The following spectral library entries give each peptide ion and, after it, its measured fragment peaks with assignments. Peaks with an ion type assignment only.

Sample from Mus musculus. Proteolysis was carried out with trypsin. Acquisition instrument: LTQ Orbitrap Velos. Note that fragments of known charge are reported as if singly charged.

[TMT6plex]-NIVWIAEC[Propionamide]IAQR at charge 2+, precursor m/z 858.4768
159.092 5 immonium W
175.118 40 y1
200.102 6 internal AQ
230.170 51 intact tag
286.153 11 y2-NH3
303.175 6 y2
316.218 15 a1
344.213 100 b1
357.187 9 y3-NH3
374.214 6 y3
375.133 8 internal AEC[Propionamide]
429.302 43 a2
457.297 62 b2
528.365 6 a3
556.366 68 b3
661.345 23 y5
742.445 41 b4
855.523 14 b5
861.422 22 y7
974.506 26 y8
1055.604 21 b7
1160.581 33 y9
1259.655 26 y10
1372.753 11 y11
1715.955 36 precursor
Probability correct: 0.99

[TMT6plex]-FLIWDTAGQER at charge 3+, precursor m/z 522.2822
158.094 3 y1-NH3
159.092 82 immonium W
175.119 12 y1
230.170 7 intact tag
280.645 3 y5²⁺
287.137 4 y2-NH3
302.115 6 internal WD
304.166 3 y2
349.247 5 a1
377.239 28 b1
415.195 3 y3-NH3
432.221 5 y3
462.332 6 a2
489.243 51 y4
490.324 84 b2
560.280 35 y5
575.415 8 a3
603.408 100 b3
643.315 3 y6-H2O
661.329 36 y6
758.344 17 y7-H2O
776.357 36 y7
904.521 20 b5
944.427 9 y8-H2O
962.441 10 y8
Probability correct: 0.99

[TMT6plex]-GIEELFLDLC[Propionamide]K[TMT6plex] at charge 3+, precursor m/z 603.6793
120.081 93 immonium F
230.170 14 intact tag
275.664 11 y2²⁺
376.190 7 internal FLD
376.277 39 y1
529.320 9 b3
550.322 84 y2
658.364 65 b4
663.407 28 y3
771.446 100 b5
778.434 50 y4
918.514 48 b6
1031.607 7 b7
1146.624 42 b8
Probability correct: 0.99

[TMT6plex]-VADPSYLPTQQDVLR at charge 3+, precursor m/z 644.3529
136.076 60 immonium Y
171.113 3 internal PT-CO
175.119 5 y1
181.096 1 internal PT-H2O
199.107 2 internal PT
288.203 2 y2
329.240 2 b1
387.272 5 y3
400.276 2 b2
502.299 3 y4
515.303 31 b3
612.363 1 b4
613.334 1 y5-NH3
630.359 6 y5
681.378 31 b5-H2O
699.388 35 b5
741.384 2 y6-NH3
758.418 9 y6
834.457 13 a6
844.442 5 b6-H2O
859.466 15 y7
862.452 47 b6
938.504 16 y8-H2O
947.546 3 a7
956.518 100 y8
975.533 14 b7
1069.593 4 y9
Probability correct: 0.99

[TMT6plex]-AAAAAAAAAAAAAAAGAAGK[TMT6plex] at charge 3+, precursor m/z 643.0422
115.087 2 internal AA-CO
143.082 7 internal AA
200.103 2 internal AAG
214.119 12 internal AAA
230.170 9 intact tag
271.140 2 internal AAAG
285.156 7 internal AAAA
376.276 10 y1
433.298 66 y2
504.335 46 y3
557.360 3 y4-H2O
575.372 29 y4
585.357 6 b5
632.394 100 y5
656.394 22 b6
703.430 56 y6
727.431 48 b7
774.469 35 y7
798.468 73 b8
845.506 21 y8
869.505 94 b9
916.542 12 y9
940.542 99 b10
987.585 4 y10
1011.579 81 b11
1082.616 48 b12
1153.652 20 b13
1224.694 8 b14
Probability correct: 0.99